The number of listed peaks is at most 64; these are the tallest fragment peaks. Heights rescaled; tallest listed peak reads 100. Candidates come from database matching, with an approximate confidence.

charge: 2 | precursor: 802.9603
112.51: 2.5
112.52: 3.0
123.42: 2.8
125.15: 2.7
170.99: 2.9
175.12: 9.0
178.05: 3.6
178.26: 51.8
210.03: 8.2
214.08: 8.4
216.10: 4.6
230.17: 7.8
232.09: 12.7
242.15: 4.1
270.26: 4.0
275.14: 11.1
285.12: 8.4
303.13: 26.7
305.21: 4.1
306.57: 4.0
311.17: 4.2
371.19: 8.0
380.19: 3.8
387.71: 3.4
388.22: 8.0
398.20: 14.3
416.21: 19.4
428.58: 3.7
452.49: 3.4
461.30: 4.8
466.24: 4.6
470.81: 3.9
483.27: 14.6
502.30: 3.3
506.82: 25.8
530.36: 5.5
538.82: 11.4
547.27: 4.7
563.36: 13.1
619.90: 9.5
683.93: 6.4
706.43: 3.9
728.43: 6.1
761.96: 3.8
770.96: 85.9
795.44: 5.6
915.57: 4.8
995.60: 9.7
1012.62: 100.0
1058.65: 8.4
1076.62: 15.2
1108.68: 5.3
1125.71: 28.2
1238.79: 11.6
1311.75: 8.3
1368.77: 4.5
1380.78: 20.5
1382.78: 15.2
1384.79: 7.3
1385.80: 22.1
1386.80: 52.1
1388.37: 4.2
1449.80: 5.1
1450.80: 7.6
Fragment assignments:
- y1+, 175.12
- b3-H2O+, 214.08
- b3+, 232.09
- a4+, 275.14
- b4-H2O+, 285.12
- b4+, 303.13
- whole tag, 305.21
- a5+, 388.22
- b5-H2O+, 398.20
- b5+, 416.21
- y4-CH4SO+, 483.27
- y6-CH4SO++, 506.82
- y6++, 538.82
- y4+, 547.27
- precursor-CH4SO++, 770.96
- y5-CH4SO+, 915.57
- y6-CH4SO+, 1012.62
- b8+, 1058.65
- y6+, 1076.62
- y7-CH4SO+, 1125.71
- y8-CH4SO+, 1238.79
Hits:
- SSGALLPK(+304.21)PQM(+15.99)R	high, 90%
- SSGALLPK(+304.21)P(+15.99)QMR	very low, 5%
Chemical formula: C63[13C]7H122N18[15N]2O20S | Calculated mass: 1603.9041 Da | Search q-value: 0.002 | Protein: Cytochrome c oxidase subunit 6C (Cox6c, Q9CPQ1) | Protein positions: 2-13 | Taxon: Mus musculus | Order not fixed by the main ion series: S1-G3, P7-K8, P9-M11

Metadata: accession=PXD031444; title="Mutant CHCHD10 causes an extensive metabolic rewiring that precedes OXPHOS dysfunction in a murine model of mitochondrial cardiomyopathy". Biological source: Mus musculus. Recorded for this sample: material: heart. Cleavage enzyme: trypsin. Setup: Orbitrap Fusion Lumos, HCD.